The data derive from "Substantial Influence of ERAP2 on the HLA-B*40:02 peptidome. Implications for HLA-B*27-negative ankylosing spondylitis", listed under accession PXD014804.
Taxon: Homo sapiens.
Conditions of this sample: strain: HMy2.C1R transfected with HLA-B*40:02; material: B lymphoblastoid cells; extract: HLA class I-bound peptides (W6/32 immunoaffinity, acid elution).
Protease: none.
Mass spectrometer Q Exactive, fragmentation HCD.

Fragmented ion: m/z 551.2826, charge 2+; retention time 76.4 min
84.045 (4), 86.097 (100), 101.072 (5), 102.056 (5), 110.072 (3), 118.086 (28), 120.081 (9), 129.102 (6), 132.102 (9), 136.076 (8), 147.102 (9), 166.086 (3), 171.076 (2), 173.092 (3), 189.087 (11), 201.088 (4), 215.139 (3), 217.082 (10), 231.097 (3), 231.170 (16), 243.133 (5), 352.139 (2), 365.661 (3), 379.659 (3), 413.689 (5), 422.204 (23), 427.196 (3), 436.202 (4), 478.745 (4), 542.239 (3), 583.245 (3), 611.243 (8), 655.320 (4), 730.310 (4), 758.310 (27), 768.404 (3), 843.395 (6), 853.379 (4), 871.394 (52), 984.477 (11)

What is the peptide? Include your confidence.
SEQEHFLIV - 0.99

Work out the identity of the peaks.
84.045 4 Imm-E-H2O
86.097 100 Imm-L/I
101.072 5 Imm-Q
102.056 5 Imm-E
110.072 3 Imm-H
118.086 28 y1
120.081 9 Imm-F
129.102 6 ?
132.102 9 ?
136.076 8 ?
147.102 9 ?
166.086 3 ?
171.076 2 ?
173.092 3 ?
189.087 11 a2
201.088 4 ?
215.139 3 ?
217.082 10 b2
231.097 3 ?
231.170 16 y2
243.133 5 ?
352.139 2 ?
365.661 3 ?
379.659 3 b6^2
413.689 5 ?
422.204 23 ?
427.196 3 b7-H2O^2
436.202 4 b7^2
478.745 4 ?
542.239 3 int. QEHF
583.245 3 a5
611.243 8 b5
655.320 4 ?
730.310 4 a6
758.310 27 b6
768.404 3 ?
843.395 6 a7
853.379 4 b7-H2O
871.394 52 b7
984.477 11 b8

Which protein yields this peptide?
Alpha-adducin (ADD1, P35611), residues 175 to 183.